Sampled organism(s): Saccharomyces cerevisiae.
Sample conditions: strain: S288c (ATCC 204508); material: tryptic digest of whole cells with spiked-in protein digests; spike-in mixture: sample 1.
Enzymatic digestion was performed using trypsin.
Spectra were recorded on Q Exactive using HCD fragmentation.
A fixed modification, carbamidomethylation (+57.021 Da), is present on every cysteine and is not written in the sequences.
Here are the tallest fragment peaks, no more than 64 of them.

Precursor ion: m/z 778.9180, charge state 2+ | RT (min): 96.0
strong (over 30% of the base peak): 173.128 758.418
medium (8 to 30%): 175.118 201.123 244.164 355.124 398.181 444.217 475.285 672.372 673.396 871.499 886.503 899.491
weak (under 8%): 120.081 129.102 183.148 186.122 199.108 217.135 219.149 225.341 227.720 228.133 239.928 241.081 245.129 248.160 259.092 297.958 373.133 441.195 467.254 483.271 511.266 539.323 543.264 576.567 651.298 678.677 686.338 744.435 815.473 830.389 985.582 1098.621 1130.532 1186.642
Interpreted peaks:
ion	m/z
y2	248.160
y4	475.285
y6	758.418
y7	871.499
y9	1098.621
b2	201.123
b6	686.338
y1-H2O	129.102
b4-H2O	441.195
a2	173.128
int. NL	228.133
int. EE-H2O	241.081
int. EE	259.092
int. EEN-H2O	355.124
int. EEN	373.133
int. PWN	398.181
int. LPWN	511.266
Putative peptide: SLEENLLPWNITK
Estimated confidence: very high
PTMs: none
Mass error: -2.0 ppm
Explained intensity: 58%
Bonds covered: 6 of 12
Protein match: Transcription initiation factor TFIID subunit 1 (TAF1, P46677)
Protein's organism: Saccharomyces cerevisiae
Order not fixed by the main ion series: S1-L2, N5-L6, P8-W9, N10-I11, T12-K13